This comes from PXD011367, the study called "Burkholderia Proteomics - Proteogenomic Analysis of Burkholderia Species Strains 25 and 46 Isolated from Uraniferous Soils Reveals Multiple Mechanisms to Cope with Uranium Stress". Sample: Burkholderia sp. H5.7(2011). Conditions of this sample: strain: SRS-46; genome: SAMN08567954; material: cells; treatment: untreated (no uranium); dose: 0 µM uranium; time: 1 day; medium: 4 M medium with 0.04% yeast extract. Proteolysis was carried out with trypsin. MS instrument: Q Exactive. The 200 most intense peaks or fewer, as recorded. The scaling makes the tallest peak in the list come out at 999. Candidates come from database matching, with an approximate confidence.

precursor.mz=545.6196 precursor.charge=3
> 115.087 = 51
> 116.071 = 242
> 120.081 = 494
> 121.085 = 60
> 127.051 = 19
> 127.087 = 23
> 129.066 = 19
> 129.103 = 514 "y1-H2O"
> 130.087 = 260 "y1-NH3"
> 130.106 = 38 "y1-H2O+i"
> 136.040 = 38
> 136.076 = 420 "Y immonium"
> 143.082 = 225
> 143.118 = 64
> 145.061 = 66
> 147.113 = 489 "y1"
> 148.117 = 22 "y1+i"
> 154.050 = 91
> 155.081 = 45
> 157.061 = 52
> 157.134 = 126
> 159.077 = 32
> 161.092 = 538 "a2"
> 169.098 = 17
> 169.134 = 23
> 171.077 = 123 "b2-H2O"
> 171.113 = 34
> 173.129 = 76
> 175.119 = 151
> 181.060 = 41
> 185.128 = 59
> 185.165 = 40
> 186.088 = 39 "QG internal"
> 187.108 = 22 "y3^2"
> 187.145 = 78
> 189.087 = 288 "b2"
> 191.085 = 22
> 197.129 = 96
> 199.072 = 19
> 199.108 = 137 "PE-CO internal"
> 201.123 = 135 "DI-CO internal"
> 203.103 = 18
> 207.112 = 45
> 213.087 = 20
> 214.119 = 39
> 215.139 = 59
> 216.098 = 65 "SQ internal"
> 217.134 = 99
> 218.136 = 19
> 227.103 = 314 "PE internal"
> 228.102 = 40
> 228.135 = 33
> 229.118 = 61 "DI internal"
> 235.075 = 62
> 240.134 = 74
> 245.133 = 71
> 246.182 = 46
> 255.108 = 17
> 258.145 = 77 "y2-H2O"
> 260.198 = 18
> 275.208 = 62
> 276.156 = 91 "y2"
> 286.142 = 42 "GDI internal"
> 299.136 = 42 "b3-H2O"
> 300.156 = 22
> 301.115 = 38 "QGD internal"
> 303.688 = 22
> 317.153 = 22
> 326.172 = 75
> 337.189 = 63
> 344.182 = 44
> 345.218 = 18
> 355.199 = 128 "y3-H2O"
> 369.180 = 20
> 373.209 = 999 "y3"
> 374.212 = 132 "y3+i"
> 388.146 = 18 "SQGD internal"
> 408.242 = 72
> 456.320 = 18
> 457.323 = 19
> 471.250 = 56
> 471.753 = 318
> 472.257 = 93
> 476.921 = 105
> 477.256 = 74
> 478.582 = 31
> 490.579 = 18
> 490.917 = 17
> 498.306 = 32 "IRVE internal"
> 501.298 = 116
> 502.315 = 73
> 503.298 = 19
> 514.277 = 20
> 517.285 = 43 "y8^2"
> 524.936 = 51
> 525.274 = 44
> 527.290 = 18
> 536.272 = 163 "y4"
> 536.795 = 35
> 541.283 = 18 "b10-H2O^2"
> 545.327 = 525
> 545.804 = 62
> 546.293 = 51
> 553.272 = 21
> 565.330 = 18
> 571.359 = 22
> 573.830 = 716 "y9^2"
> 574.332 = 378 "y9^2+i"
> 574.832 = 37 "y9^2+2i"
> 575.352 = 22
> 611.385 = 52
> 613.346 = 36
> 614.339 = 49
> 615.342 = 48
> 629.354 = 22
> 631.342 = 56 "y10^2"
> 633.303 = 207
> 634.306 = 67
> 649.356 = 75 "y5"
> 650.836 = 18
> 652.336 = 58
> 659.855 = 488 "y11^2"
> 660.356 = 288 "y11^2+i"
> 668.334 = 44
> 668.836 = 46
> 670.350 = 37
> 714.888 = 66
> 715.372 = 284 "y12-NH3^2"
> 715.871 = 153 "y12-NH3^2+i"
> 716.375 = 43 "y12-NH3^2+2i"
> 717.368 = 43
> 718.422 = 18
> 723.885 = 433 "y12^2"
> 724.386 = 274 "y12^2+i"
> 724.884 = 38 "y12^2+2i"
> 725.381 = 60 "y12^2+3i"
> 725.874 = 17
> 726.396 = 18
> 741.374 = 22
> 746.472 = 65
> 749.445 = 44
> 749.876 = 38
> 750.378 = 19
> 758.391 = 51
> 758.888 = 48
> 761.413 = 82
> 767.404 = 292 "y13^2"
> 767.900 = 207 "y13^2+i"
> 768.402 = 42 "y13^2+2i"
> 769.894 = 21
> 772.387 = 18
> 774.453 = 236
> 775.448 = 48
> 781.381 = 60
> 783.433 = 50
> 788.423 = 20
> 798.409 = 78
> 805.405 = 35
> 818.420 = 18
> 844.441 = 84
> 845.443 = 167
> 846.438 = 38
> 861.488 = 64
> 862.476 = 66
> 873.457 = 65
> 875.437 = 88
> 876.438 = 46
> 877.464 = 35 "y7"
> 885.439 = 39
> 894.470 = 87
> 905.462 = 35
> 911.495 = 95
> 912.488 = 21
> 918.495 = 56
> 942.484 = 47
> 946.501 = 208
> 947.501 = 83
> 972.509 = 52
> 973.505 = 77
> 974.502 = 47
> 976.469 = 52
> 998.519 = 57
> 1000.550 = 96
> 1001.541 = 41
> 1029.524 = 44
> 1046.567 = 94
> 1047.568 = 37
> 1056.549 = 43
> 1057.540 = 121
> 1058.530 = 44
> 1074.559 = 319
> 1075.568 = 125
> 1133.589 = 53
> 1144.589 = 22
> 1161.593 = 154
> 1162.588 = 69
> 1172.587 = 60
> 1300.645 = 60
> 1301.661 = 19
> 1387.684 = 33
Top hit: TSQGDIRVELYPEK
Confidence in the match: 99%
Mods: none | Theoretical neutral mass: 1633.8312 Da | Share of listed intensity explained: 48% | Cleavages seen: 12 of 13 | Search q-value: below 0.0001 | Residues the ladder does not order: V8-E9